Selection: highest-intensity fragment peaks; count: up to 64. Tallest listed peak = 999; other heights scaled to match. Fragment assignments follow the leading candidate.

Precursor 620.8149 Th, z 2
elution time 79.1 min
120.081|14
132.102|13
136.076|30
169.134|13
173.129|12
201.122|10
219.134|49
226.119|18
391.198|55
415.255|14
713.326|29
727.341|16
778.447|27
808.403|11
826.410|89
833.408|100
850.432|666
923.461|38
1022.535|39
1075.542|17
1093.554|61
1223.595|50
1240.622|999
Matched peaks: 120.081 -> imm(F), 391.198 -> y3, 833.408 -> b6-NH3, 850.432 -> b6, 1075.542 -> b8, 1240.622 -> parent
Rank 1: RQFRFDPQF
Confidence: 0.90
Not ruled out: none close
Formula: C58H81N17O14; Monoisotopic mass: 1239.6149 Da; Backbone bonds with an ion: 2 of 8; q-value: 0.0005
Apparently also in the isolation window: IPYHSEVPVSL (2+), giving 132.102 -> y1, 219.134 -> y2, 415.255 -> y4, 727.341 -> b6, 826.410 -> b7, 923.461 -> b8, 1022.535 -> b9

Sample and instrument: organism=Homo sapiens. Data were acquired on peptides that had not been treated with a protease. Mass spectrometer used: Orbitrap Ascend.